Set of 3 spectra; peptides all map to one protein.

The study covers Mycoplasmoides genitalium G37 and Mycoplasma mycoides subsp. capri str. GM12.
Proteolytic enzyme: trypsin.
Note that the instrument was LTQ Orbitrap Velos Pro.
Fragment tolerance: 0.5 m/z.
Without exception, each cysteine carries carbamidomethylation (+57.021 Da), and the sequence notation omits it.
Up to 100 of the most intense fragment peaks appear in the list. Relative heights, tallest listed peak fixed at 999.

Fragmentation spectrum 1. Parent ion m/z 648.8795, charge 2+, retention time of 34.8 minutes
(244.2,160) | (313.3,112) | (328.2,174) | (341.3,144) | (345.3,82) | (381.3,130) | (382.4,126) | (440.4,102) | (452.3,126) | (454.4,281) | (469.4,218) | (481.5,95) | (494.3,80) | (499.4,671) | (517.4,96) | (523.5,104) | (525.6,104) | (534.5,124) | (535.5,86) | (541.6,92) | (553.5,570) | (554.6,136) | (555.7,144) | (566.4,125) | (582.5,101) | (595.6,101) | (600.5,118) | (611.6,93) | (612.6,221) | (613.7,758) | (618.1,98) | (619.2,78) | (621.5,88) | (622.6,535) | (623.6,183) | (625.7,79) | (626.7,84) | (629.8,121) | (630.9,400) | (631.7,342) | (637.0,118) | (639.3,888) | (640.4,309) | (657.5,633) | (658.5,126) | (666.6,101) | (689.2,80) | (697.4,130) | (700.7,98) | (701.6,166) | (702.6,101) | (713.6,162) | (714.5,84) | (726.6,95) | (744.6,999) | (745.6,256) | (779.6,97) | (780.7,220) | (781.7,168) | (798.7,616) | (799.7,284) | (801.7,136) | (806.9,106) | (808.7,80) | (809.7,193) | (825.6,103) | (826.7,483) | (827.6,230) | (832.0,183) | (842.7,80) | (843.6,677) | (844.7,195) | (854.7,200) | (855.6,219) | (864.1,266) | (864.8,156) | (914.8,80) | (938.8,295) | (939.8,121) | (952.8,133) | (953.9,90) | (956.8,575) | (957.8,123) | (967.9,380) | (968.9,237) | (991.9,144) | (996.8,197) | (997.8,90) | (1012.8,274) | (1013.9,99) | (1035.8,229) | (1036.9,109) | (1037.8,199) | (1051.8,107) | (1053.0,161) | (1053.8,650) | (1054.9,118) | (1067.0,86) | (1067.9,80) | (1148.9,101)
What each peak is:
- 244.2: y2
- 341.3: b4
- 345.3: y3
- 454.4: b5
- 481.5: y5-18
- 499.4: y5
- 525.6: a6
- 553.5: b6
- 554.6: b6+i
- 582.5: y6-18
- 600.5: y6
- 613.7: y13^2
- 622.6: b7-18
- 623.6: b7-18+i
- 657.5: y7
- 658.5: y7+i
- 744.6: y8
- 745.6: y8+i
- 798.7: b9
- 799.7: b9+i
- 825.6: y9-18
- 843.6: y9
- 844.7: y9+i
- 952.8: b11
- 953.9: b11+i
- 956.8: y10
- 957.8: y10+i
- 1053.8: b12
- 1054.9: b12+i
Peptide call: ALGVLVSGTPGTPK
Conf.: 0.99
Other contenders: -

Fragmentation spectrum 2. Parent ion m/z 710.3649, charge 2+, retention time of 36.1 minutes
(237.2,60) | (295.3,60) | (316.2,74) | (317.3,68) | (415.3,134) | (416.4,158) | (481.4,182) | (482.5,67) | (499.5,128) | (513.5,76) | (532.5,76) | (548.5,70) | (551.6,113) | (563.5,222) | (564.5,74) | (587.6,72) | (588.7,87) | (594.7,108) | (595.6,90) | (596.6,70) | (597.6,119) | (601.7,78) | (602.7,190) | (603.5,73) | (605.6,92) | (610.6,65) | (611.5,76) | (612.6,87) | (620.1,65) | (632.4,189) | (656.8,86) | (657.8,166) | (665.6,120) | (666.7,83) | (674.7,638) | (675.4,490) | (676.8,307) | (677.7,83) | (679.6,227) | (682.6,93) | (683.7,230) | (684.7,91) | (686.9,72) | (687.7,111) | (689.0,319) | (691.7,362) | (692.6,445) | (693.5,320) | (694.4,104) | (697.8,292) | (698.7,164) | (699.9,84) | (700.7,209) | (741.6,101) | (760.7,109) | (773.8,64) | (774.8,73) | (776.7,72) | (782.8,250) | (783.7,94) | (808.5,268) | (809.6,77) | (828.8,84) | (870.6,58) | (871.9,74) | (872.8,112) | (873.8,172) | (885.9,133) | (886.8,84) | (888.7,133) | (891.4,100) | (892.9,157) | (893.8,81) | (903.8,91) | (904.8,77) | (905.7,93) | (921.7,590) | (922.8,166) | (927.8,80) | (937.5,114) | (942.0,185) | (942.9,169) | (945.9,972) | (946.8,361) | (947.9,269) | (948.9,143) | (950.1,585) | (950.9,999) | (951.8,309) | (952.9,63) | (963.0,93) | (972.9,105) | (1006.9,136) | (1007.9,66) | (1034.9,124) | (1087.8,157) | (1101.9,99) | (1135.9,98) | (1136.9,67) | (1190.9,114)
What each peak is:
- 481.4: b5-18
- 499.5: b5
- 532.5: y4
- 612.6: b6
- 679.6: y5
- 741.6: b7
- 808.5: y6
- 809.6: y6+i
- 870.6: b8-18
- 888.7: b8
- 921.7: y7
- 922.8: y7+i
- 1034.9: y8
- 1135.9: y9
- 1136.9: y9+i
Peptide call: ANVTIIEFNENR
Conf.: 0.99
Other contenders: -

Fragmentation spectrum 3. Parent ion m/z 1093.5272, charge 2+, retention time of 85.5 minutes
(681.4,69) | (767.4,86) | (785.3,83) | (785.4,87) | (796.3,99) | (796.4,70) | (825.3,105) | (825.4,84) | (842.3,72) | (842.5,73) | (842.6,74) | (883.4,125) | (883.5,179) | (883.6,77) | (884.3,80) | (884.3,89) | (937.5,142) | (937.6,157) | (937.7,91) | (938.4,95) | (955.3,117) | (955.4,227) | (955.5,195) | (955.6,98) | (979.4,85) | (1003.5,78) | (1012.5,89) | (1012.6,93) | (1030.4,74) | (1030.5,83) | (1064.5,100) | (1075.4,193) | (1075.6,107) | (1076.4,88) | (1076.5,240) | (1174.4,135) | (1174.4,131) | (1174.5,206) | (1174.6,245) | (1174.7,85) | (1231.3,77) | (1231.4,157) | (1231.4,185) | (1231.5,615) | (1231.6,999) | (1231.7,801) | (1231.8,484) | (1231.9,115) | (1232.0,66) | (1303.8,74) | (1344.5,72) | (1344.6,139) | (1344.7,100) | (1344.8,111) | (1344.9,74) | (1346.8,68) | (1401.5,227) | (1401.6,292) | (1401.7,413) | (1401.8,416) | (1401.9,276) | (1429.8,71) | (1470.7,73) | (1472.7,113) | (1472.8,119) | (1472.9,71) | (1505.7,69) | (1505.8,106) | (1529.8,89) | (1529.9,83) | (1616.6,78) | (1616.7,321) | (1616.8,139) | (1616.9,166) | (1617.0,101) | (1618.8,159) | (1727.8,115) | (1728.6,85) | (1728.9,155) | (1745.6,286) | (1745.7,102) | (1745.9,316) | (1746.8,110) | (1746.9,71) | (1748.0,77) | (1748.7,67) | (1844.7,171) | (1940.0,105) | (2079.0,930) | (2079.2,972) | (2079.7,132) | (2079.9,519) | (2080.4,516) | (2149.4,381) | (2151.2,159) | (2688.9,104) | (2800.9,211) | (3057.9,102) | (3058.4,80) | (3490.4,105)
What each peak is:
- 681.4: y5
- 767.4: b8-18
- 785.4: b8
- 796.3: y6
- 842.6: b9
- 883.5: y7
- 937.6: b10-18
- 955.4: b10
- 979.4: y19^2
- 1012.6: b11
- 1030.5: y8
- 1174.6: y10
- 1231.6: y11
- 1303.8: b14
- 1344.6: y12
- 1401.8: y13
- 1472.8: y14
- 1505.8: b16
- 1529.8: y15
- 1616.7: y16
- 1618.8: b17
- 1727.8: y17-18
- 1728.6: y17-18+i
- 1728.9: y17-17
- 1745.9: y17
- 1746.8: y17+i
- 1844.7: y18
- 1940.0: y19-18
Peptide call: EVLVESGAGLGSGFSDLEYEK
Conf.: 0.99
Other contenders: -

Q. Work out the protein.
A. Alanine dehydrogenase (ald, A0AAE2JTL9, Mycoplasma mycoides).

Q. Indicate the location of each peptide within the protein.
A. EVLVESGAGLGSGFSDLEYEK (32-52), ALGVLVSGTPGTPK (154-167), ANVTIIEFNENR (191-202).

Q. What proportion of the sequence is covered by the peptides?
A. Coverage by residue: 47 of 370 (13%).